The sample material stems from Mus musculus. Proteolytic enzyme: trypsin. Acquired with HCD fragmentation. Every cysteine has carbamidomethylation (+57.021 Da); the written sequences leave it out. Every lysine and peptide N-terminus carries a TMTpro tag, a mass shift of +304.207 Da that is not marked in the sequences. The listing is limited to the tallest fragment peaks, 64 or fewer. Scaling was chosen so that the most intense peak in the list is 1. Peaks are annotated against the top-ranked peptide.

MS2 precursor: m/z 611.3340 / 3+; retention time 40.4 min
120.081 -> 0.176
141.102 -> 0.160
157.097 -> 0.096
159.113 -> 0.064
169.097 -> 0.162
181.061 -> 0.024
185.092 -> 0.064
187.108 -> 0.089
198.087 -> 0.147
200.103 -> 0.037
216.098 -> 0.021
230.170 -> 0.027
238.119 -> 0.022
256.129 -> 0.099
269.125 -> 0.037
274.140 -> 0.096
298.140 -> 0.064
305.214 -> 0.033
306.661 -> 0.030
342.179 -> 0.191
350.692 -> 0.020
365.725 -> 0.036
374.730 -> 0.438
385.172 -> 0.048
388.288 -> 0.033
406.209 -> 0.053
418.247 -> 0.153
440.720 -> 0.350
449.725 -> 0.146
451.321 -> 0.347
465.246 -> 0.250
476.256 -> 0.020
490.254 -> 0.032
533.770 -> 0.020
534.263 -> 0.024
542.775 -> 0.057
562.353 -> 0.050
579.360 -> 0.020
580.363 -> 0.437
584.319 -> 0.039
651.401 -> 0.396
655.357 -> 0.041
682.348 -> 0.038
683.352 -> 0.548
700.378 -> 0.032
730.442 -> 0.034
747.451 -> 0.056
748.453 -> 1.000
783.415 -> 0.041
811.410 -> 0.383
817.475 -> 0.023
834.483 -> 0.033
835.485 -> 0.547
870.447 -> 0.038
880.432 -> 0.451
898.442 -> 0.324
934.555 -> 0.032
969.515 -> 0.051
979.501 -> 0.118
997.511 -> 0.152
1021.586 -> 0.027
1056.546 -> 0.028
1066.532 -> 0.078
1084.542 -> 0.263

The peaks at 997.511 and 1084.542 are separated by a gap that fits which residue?
The spacing comes out at 87.031. That corresponds to serine (S), residue mass 87.032.

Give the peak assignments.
{"451.321": "y1", "580.363": "y2", "651.401": "y3", "748.453": "y4", "374.730": "y4^2", "835.485": "y5", "418.247": "y5^2", "934.555": "y6", "1021.586": "y7", "465.246": "b1", "683.352": "b3", "811.410": "b4", "898.442": "b5", "997.511": "b6", "1084.542": "b7", "562.353": "y2-18", "730.442": "y4-18", "365.725": "y4-18^2", "817.475": "y5-18", "880.432": "b5-18", "979.501": "b6-18", "1066.532": "b7-18", "584.319": "a2", "655.357": "a3", "783.415": "a4", "870.447": "a5", "969.515": "a6", "1056.546": "a7", "141.102": "int PA-28", "157.097": "int SP-28", "159.113": "int SV-28", "169.097": "int PA", "185.092": "int SP", "187.108": "int SV", "198.087": "int QS-18", "200.103": "int AQ", "216.098": "int QS", "238.119": "int SPA-18", "256.129": "int SPA", "274.140": "int SVS", "298.140": "int PAE", "385.172": "int SPAE", "120.081": "F immonium", "305.214": "whole tag"}

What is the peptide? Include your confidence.
1. CFAQSVSPAEK, 99%

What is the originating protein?
Fascin (Fscn1, Q61553), residues 121 to 131.